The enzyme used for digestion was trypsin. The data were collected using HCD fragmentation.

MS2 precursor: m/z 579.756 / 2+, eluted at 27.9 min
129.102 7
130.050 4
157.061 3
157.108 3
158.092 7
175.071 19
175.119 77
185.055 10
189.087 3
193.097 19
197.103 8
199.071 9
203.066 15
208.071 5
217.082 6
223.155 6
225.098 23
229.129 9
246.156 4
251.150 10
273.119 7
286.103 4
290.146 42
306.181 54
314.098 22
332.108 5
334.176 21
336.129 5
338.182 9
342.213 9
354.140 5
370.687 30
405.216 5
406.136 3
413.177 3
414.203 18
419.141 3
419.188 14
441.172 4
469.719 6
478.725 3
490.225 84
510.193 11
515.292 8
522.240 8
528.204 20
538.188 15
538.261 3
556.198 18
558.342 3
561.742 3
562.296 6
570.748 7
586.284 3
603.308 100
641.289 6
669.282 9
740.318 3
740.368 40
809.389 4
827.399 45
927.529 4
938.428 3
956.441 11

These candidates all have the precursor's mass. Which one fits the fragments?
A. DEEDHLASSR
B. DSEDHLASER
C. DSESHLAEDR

Candidate C: DSESHLAEDR. Matched b and y fragment ions: 2 for A, 8 for B and 18 for C.

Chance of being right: 0.99
Explained peaks:
y(1)-H2O: 157.11
y(1)-NH3: 158.09
a(2): 175.07
y(1): 175.12
b(2)-H2O: 185.06
int. SE-CO: 189.09
int. SH-CO: 197.10
int. SE-H2O: 199.07
b(2): 203.07
int. SE: 217.08
int. HL-CO: 223.16
int. SH: 225.10
int. HL: 251.15
y(2)-NH3: 273.12
y(2): 290.15
b(3)-H2O: 314.10
b(3): 332.11
int. ESH-H2O: 336.13
int. SHL: 338.18
int. ESH: 354.14
y(6)^2+: 370.69
y(7)^2+: 414.20
b(4): 419.14
y(3): 419.19
int. SESH: 441.17
y(8)-H2O^2+: 469.72
y(8)^2+: 478.73
y(4): 490.23
y(9)^2+: 522.24
a(5): 528.20
b(5)-H2O: 538.19
b(5): 556.20
prec-H2O^2+: 570.75
y(5)-NH3: 586.28
y(5): 603.31
a(6): 641.29
b(6): 669.28
b(7): 740.32
y(6): 740.37
y(7)-H2O: 809.39
y(7): 827.40
y(8)-H2O: 938.43
y(8): 956.44